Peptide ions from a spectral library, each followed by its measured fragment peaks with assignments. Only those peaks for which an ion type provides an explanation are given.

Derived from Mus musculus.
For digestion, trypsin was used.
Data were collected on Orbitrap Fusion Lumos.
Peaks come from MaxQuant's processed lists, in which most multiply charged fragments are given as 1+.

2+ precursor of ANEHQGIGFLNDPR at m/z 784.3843
175.119	7	y1
186.087	1	b2
249.099	2	internal EH-H2O
254.162	2	y2-H2O
255.145	4	y2-NH3
266.125	4	internal HQ
267.110	3	internal EH
272.172	100	y2
424.195	6	a4
452.190	8	b4
469.217	6	b9-NH3 2+
552.253	1	a5
580.249	10	b5
614.328	1	y5
637.272	6	b6
722.361	4	a7
733.328	1	b7-NH3
750.355	8	b7
807.380	2	b8
818.419	10	y7
931.506	2	y8
954.445	3	b9
988.524	16	y9
1067.527	1	b10
1099.559	4	y10-NH3
1116.584	9	y10
1253.645	4	y11
1279.578	7	b12-NH3
1296.600	22	b12
Probability: 0.99

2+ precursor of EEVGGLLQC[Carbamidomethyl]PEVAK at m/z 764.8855
129.102	6	y1-H2O
147.113	7	y1
201.124	9	y2-NH3
218.150	7	y2
228.135	6	internal GGL
231.098	11	a2
241.082	6	b2-H2O
259.093	20	b2
299.209	5	y3-H2O
326.172	4	internal PEV
454.195	10	b5-H2O
543.316	21	y5
703.346	18	y6
756.379	6	precursor-NH3 2+
756.874	6	precursor-NH3 2+ isotope
813.402	5	y7-H2O
814.382	15	y7-NH3
831.406	16	y7
944.488	36	y8
1114.594	8	y10
1171.615	38	y11
1528.760	100	precursor
Probability: 0.99